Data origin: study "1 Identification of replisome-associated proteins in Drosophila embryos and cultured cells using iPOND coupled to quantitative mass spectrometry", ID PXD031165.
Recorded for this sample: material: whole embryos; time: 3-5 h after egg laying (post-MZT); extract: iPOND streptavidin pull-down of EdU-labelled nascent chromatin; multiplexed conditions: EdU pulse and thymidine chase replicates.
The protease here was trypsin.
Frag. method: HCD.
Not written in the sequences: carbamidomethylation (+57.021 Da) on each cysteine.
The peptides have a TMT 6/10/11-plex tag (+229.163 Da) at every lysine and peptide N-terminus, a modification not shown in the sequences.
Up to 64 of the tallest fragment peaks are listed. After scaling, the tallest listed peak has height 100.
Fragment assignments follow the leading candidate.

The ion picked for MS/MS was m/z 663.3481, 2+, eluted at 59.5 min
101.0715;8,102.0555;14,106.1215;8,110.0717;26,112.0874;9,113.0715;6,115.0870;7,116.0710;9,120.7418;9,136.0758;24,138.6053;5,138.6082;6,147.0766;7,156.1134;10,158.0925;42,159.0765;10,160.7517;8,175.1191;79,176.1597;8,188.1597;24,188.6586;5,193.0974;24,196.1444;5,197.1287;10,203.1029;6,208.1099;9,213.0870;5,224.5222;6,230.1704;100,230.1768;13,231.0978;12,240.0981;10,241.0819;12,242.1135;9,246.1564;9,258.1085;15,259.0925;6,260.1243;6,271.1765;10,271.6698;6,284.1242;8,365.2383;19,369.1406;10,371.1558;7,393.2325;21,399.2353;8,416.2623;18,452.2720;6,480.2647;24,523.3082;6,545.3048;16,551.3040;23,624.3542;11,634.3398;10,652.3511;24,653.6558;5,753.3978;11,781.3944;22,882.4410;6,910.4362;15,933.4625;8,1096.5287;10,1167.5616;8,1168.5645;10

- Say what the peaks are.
  175.12 (y1); 416.26 (y3); 545.30 (y4); 933.46 (y8); 393.23 (b1); 480.26 (b2); 551.30 (b3); 652.35 (b4); 781.39 (b5); 910.44 (b6); 158.09 (y1-NH3); 271.18 (y2-NH3); 399.24 (y3-NH3); 634.34 (b4-H2O); 365.24 (a1); 452.27 (a2); 523.31 (a3); 624.35 (a4); 753.40 (a5); 882.44 (a6); 159.08 (internal-SA); 203.10 (internal-TE-CO); 213.09 (internal-TE-H2O); 231.10 (internal-TE); 240.10 (internal-EQ-H2O); 241.08 (internal-EE-H2O); 242.11 (internal-SAT-H2O); 258.11 (internal-EQ); 259.09 (internal-EE); 260.12 (internal-SAT); 101.07 (immonium Q); 102.06 (immonium E); 112.09 (immonium R-NH3); 136.08 (immonium Y); 230.17 (cleaved tag)

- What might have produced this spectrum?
  YSATEEQLR [99%]

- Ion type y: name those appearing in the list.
  y1, y3, y4 and y8.

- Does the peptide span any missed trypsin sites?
  None present.